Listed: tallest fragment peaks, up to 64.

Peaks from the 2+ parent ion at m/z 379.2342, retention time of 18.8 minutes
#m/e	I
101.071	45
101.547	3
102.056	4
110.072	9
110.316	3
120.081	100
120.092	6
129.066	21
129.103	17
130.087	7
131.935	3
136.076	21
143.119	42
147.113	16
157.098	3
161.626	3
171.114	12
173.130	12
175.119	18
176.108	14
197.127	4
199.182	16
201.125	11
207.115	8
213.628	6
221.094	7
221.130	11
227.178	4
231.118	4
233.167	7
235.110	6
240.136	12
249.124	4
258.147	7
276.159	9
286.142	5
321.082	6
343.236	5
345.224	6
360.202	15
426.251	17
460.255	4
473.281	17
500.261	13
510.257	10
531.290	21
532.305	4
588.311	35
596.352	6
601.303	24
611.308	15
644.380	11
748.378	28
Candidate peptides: {"ILADAVR": "fairly confident, 90%"}
PTMs: none
Precursor mass error: +5.9 ppm
Cleavages seen: 5 of 6
Species: Saccharomyces cerevisiae
What each peak is:
y1: 175.119
a2: 199.182
b2: 227.178
y3: 345.224
y4: 460.255
y5: 531.290
y6: 644.380

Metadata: Derived from Saccharomyces cerevisiae. The sample: material: mitochondria; genotype: wild type; method: Orbitrap Exploris 480, DDA positive mode. The protease here was trypsin. Peptides were fragmented with HCD.